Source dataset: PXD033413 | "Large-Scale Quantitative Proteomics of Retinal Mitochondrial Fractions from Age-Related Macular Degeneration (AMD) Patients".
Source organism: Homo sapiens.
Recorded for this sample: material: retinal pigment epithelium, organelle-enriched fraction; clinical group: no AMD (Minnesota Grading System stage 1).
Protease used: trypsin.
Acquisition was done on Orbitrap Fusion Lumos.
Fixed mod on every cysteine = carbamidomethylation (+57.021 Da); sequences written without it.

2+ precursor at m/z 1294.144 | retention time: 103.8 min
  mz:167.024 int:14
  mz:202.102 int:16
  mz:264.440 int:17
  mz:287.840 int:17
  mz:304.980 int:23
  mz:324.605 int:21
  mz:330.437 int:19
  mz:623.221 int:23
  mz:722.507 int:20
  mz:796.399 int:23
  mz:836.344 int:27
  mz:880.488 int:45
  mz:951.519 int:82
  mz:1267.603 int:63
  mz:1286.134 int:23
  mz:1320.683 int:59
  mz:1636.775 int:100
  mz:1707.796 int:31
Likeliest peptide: KPADLQNLAPGTNPPFMTFDGEVK
Chance of being right: 0.60
Precursor neutral mass: 2586.273 Da
Fragment ions:
y15 1636.775
b9 951.519
y11 1267.603
b13 1320.683
b8 880.488
y16 1707.796